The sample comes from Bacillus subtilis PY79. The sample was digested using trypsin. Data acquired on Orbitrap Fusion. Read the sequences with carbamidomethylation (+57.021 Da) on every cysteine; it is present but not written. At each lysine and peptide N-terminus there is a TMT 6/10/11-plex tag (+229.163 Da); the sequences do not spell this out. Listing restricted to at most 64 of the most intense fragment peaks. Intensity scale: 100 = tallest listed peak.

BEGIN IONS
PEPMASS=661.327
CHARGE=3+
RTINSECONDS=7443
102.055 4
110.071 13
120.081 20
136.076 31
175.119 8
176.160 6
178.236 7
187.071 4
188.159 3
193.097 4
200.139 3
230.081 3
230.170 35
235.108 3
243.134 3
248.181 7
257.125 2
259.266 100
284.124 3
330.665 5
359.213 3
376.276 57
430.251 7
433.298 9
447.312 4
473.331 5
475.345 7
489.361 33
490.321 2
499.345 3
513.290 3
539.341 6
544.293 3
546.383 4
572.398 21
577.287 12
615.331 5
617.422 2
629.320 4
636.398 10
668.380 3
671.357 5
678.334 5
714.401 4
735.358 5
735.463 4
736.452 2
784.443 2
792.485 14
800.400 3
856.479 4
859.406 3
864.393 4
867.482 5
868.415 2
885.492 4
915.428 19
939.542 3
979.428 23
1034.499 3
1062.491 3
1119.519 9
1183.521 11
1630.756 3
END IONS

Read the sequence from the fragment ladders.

Precursor m/z 661.327, charge 3+, neutral mass 1980.959 Da.

y ladder, starting at 19.018 for water plus a proton, read from the C-terminus:
y1 376.276: +357.258 = K(+229.16)
y2 489.361: +113.085 = L/I
y3 636.398: +147.037 = M(+15.99)
y5 856.479: +220.081 = a gap that could be G + Y
Last y -> MH+ (whole peptide): 1125.49 = an unassigned stretch

b series read N-terminus first; origin at a proton (1.007):
b1 359.213: +358.206 = E with the terminal +229.16
b2 430.251: +71.038 = A
b3 577.287: +147.036 = M(+15.99)
b4 678.334: +101.047 = T
b5 735.358: +57.024 = G
b6 864.393: +129.035 = E
b7 979.428: +115.035 = D
b9 1183.521: +204.093 = a gap that could be F + G

Across the two ladders, b 979.428 to the complement of y 856.479: 147.07 = F
Across the two ladders, b 1183.521 to the complement of y 856.479: 57.03 = G
Across the two ladders, b 1183.521 to the complement of y 636.398: 163.05 = Y

The match is EAM[Oxidation]TGEDFGYM[Oxidation]LK (calculated mass 1980.958 Da). The steps do not tell L from I, so the letters chosen there are not shown by the ladders.

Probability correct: 99%
Assignments:
- 376.276: y1
- 230.170: intact tag
- 489.361: y2
- 136.076: imm(Y)
- 979.428: b7
- 572.398: y3-CH4SO
- 120.081: imm(F)
- 915.428: b7-CH4SO
- 792.485: y5-CH4SO
- 577.287: b3
- 1183.521: b9
- 636.398: y3
- 1119.519: b9-CH4SO
- 430.251: b2
- 735.358: b5
- 678.334: b4
- 671.357: b5-CH4SO
- 735.463: y4-CH4SO
- 864.393: b6
- 856.479: y5
- 102.055: imm(E)
- 359.213: b1
- 800.400: b6-CH4SO
- 1062.491: b8-CH4SO
- 513.290: b3-CH4SO